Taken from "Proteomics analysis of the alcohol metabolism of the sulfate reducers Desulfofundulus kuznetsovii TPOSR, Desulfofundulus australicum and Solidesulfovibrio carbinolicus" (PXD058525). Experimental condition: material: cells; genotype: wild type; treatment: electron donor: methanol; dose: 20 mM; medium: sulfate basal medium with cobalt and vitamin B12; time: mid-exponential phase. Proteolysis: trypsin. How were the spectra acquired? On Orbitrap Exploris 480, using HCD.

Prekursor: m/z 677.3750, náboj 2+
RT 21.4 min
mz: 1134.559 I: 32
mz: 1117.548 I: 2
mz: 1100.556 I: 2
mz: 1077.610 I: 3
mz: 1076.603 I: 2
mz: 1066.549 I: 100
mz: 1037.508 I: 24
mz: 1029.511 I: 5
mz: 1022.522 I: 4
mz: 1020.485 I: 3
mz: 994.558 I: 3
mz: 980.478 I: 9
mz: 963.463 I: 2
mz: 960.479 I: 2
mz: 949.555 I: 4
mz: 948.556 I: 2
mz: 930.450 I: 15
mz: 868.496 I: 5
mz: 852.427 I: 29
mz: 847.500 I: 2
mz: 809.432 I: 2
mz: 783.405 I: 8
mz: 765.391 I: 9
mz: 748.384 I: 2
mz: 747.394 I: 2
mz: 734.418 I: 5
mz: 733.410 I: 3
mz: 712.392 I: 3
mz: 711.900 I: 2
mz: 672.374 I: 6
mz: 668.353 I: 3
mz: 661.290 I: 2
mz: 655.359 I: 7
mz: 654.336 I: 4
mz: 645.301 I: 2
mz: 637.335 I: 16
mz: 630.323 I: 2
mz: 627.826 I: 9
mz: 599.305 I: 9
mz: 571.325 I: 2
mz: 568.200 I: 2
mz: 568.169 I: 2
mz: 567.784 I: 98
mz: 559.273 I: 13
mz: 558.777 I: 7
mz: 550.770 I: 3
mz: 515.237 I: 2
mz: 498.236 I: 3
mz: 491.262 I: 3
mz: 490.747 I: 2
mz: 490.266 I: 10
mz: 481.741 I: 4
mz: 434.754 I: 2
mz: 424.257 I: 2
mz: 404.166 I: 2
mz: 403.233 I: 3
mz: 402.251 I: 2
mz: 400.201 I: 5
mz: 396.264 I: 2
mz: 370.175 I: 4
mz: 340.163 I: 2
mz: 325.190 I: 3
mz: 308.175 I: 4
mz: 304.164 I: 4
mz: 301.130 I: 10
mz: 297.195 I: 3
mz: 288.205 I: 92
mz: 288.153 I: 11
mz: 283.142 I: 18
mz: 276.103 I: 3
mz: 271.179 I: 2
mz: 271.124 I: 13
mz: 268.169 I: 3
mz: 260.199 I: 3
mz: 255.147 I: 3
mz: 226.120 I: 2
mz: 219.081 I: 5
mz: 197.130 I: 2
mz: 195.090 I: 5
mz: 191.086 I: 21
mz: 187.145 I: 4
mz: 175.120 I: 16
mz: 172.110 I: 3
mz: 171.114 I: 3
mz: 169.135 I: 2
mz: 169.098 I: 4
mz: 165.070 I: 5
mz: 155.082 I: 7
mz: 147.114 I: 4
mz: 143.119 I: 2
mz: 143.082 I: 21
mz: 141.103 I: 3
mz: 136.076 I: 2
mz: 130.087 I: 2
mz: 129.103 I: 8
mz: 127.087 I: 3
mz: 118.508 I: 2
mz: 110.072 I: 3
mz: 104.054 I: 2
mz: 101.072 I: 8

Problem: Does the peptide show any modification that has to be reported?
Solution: The answer is no.

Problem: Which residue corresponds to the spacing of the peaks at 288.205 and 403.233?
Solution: A residue mass of 115.027, that of aspartate (D), matches the observed gap of 115.028.

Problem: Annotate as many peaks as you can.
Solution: 175.120 [y1 +R] | 288.205 [y2 +I] | 403.233 [y3 +D] | 571.325 [y5 +PA] | 868.496 [y8 +PSL] | 434.754 [y8 2+] | 288.153 [b2 +MR] | 1066.549 [b10] | 271.179 [y2-NH3] | 271.124 [b2-NH3] | 104.054 [immonium M]

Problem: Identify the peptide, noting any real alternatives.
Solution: MRPTPSLPADIR
Probability: 0.98